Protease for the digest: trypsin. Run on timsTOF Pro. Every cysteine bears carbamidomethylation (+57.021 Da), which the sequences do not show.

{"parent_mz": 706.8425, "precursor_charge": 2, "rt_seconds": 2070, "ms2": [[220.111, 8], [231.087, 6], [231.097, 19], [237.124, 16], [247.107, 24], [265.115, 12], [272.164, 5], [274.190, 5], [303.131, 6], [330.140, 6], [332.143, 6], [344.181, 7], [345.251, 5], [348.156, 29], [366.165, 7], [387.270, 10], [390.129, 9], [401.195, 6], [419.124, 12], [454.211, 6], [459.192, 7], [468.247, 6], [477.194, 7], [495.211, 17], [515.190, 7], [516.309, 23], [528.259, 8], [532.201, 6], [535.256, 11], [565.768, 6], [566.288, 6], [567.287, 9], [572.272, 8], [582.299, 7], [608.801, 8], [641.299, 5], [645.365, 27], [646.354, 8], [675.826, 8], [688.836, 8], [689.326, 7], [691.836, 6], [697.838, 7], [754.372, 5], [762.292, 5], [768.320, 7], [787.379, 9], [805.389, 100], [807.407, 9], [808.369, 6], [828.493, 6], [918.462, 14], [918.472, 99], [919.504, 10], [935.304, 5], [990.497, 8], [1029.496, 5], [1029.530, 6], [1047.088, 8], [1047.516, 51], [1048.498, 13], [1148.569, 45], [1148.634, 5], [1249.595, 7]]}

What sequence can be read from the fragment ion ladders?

Taking the precursor at m/z 706.8425 with its charge of 2+, we get a neutral mass of 1411.670 Da.

y series | from C-terminus | start H2O + H+ (19.018):
y2 274.190: +255.172 = a gap (could be R + V, in either order)
y3 387.270: +113.080 = L/I
y4 516.309: +129.039 = E
y5 645.365: +129.056 = E
y6 805.389: +160.024 = C(+57.02)
y7 918.472: +113.083 = L/I
y8 1047.516: +129.044 = E
y9 1148.569: +101.053 = T
Mass difference, last y ion to MH+: 264.11 = a gap (could be T + Y, in either order)

b ladder, read from the N-terminal end, beginning with a proton (1.007):
b2 265.115: +264.108 = a gap (could be T + Y, in either order)
b3 366.165: +101.050 = T
b4 495.211: +129.046 = E
b6 768.320: +273.109 = a gap (could be C(+57.02) + L/I, or S + W, in either order)

From these steps alone: (264.108 Da)TELCEEL(255.172 Da). I and L are not distinguished.

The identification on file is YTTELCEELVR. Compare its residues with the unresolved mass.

- YT: calculated 264.111, observed 264.108
- VR: calculated 255.170, observed 255.172
Calculated mass 1411.665 Da; observed 1411.670 Da.

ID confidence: almost certain, 99%
Peak annotations: 274.19: y2; 387.27: y3; 516.31: y4; 645.37: y5; 805.39: y6; 918.47: y7; 1047.52: y8; 1148.57: y9; 1249.60: y10; 265.12: b2; 366.17: b3; 495.21: b4; 768.32: b6; 787.38: y6-H2O; 1029.50: y8-H2O; 565.77: y9-H2O 2+; 247.11: b2-H2O; 348.16: b3-H2O; 477.19: b4-H2O; 237.12: a2; 697.84: parent-H2O 2+; 231.10: TE internal; 332.14: TTE internal; 344.18: TEL internal; 419.12: CEE internal